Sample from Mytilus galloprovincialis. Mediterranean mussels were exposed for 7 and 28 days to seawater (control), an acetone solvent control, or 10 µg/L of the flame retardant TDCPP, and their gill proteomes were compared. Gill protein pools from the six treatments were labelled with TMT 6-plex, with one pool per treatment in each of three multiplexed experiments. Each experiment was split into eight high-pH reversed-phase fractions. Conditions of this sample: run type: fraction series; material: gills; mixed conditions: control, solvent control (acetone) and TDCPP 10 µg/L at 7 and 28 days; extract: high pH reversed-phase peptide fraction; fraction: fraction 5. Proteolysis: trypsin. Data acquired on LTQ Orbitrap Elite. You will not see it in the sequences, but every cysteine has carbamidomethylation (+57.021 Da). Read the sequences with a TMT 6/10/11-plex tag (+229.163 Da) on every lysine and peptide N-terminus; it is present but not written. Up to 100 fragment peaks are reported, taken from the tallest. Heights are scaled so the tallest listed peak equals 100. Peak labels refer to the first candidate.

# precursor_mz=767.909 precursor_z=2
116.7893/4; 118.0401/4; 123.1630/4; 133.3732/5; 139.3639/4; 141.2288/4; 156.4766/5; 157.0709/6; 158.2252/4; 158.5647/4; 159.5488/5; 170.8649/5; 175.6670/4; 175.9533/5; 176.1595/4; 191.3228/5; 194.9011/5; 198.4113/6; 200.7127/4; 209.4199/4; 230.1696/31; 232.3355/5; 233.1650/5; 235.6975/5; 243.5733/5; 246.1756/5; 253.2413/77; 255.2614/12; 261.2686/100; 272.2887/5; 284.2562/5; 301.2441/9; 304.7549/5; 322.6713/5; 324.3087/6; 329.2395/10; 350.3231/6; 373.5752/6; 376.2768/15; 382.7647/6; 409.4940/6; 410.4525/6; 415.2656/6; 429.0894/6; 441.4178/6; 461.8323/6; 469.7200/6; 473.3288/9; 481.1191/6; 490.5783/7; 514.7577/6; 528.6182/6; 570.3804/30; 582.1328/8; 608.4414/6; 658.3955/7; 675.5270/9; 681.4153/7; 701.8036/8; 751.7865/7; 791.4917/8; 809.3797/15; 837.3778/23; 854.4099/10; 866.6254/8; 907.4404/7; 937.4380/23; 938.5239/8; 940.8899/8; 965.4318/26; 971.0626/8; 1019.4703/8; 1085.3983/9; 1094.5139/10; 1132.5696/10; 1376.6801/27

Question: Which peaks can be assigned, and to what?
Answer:
y1 376.2768
y2 473.3288
y3 570.3804
b1 329.2395
b5 837.3778
b6 965.4318
y4-NH3 681.4153
a1 301.2441
a5 809.3797
a6 937.4380
cleaved tag 230.1696

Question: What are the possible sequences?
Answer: VCTSCQPPK - 0.95